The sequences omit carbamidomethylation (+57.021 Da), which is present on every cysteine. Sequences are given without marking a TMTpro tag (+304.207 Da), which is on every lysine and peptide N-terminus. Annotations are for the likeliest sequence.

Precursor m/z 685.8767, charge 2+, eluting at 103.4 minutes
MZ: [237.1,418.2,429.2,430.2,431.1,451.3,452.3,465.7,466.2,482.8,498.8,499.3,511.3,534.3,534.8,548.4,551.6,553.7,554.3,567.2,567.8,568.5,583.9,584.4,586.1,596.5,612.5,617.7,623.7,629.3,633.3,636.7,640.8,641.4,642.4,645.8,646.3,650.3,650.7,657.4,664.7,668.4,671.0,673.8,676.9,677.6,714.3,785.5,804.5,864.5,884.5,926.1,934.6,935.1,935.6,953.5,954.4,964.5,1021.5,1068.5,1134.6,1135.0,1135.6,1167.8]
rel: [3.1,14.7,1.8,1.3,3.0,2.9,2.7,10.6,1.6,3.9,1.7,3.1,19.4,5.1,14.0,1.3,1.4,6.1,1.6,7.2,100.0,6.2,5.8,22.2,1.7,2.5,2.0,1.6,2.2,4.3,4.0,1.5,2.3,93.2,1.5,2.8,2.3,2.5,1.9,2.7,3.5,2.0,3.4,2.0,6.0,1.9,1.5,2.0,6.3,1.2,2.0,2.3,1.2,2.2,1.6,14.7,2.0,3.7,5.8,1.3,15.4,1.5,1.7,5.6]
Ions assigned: 237.1 y(2) | 418.2 b(1) | 567.2 y(5) | 568.5 b(3)-H2O | 629.3 a(4) | 657.4 b(4) | 676.9 p-H2O^2+ | 785.5 y(7) | 804.5 b(5) | 953.5 y(9) | 954.4 y(9) 13C | 964.5 b(6) | 1021.5 b(7) | 1134.6 b(8)
Proposed peptides: {"IPAAFCGIFA": "99%"}
Modified residues: only the fixed ones | Molecular formula: C59[13C]7H100N12[15N]2O15S | Monoisotopic mass: 1369.7389 Da | Share of listed intensity explained: 20% | From protein: Amidase (KY5_2970, A0A291Q8V3) | Protein positions: 183-192 | Species: Streptomyces formicae | Measured neutral mass: 1369.739 Da

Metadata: Sample organism: Streptomyces formicae. The sample: material: whole-cell biomass; medium: SFM agar; time: 5 days growth. Digestion was done with trypsin. Mass spectrometer Orbitrap Eclipse, fragmentation CID. The fragment scans are low resolution (about ±0.5 m/z).